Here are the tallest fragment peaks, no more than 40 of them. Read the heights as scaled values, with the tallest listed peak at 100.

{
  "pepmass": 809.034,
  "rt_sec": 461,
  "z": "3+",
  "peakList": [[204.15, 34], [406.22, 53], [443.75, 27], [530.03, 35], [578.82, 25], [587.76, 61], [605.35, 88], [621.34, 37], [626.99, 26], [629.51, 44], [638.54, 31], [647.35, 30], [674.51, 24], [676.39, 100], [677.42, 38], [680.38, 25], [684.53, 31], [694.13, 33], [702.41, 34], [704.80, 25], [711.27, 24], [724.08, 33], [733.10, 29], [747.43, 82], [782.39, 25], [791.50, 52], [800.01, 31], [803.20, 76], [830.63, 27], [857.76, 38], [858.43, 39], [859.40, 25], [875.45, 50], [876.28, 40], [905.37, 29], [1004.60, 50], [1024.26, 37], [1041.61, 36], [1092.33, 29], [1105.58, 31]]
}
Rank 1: QNTSSRDDSNSTQEQAAAQGTTK
Match confidence: almost certain, 99%
Modifications: none
Chemical formula: C92H153N33O44
Calculated monoisotopic mass: 2424.0749 Da
Share of listed intensity explained: 47%
Protein: HIRA-interacting protein 3 (Hirip3, Q8BLH7)
Protein positions: 356-378
Order taken from the database: Q1-N2, S4-R6, D7-N10, S11-T12, A18-Q19, G20-K23
Assigned peaks: {"y4": 406.22, "b8-18^2+": 443.75, "y6": 605.35, "b12^2+": 647.35, "b6": 674.51, "y7": 676.39, "y7 13C": 677.42, "b13^2+": 711.27, "y8": 747.43, "precursor-18^3+": 803.20, "y9": 875.45, "y10": 1004.60, "y20^2+": 1041.61, "y21^2+": 1092.33, "b10": 1105.58}

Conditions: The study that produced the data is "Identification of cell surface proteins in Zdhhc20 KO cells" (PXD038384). Origin (species): Mus musculus. Cell surface proteins biotinylated with Sulfo-NHS-SS-biotin and enriched, then digested; about 1 µg loaded on Evotips and separated on an Evosep One (15 cm column, 44 min) coupled to an Orbitrap Fusion Lumos, positive mode, with ion trap CID MS2. Recorded for this sample: material: pancreatic cancer cells; genotype: wild type (parental); extract: cell surface biotinylation enrichment. Protein digestion was performed with trypsin. The instrument in this experiment was Orbitrap Fusion Lumos; ions were fragmented by HCD. Fragment tolerance: 0.5 m/z.